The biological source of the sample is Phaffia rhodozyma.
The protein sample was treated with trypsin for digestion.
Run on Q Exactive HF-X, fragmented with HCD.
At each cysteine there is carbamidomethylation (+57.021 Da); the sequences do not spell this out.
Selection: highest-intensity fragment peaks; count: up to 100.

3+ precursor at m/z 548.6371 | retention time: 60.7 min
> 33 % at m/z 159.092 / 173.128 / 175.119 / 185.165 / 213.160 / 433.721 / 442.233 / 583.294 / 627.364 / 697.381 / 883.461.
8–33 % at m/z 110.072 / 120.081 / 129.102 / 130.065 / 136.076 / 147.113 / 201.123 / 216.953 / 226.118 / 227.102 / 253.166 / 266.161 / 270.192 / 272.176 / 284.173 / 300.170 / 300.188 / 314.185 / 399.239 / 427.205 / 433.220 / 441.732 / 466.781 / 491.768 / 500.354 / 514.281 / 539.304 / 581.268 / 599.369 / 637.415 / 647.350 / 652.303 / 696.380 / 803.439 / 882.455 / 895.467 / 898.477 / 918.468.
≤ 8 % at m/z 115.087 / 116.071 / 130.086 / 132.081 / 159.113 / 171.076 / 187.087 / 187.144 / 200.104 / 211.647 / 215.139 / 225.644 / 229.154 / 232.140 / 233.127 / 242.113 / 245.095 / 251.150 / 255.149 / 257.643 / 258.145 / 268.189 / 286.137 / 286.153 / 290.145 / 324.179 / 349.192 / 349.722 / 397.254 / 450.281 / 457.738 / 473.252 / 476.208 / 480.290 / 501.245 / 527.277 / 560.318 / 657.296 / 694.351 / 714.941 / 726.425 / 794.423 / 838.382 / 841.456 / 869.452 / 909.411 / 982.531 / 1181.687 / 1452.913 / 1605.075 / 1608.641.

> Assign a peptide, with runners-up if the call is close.
LRPM(+15.99)IVDGVSYLHK, probability 99%

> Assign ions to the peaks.
110.072 imm H | 129.102 y1-H2O | 130.086 y1-NH3 | 136.076 imm Y | 147.113 y1 | 175.119 b3-H2O²⁺ | 253.166 b2-NH3 | 257.643 b4²⁺ | 266.161 y2-H2O | 270.192 b2 | 284.173 y2 | 314.185 b5²⁺ | 324.179 y5²⁺ | 397.254 y3 | 450.281 b4-CH4SO | 501.245 int SYLH | 514.281 b4 | 560.318 y4 | 599.369 a5 | 627.364 b5 | 647.350 y5 | 726.425 b6 | 803.439 y7 | 841.456 b7 | 898.477 b8 | 918.468 y8
Probable co-eluting peptide: LVWLGVHDR (2+, m/z 547.81): 213.160 b2 | 290.145 y2 | 399.239 b3 | 427.205 y3 | 583.294 y5 | 696.380 y6 | 882.455 y7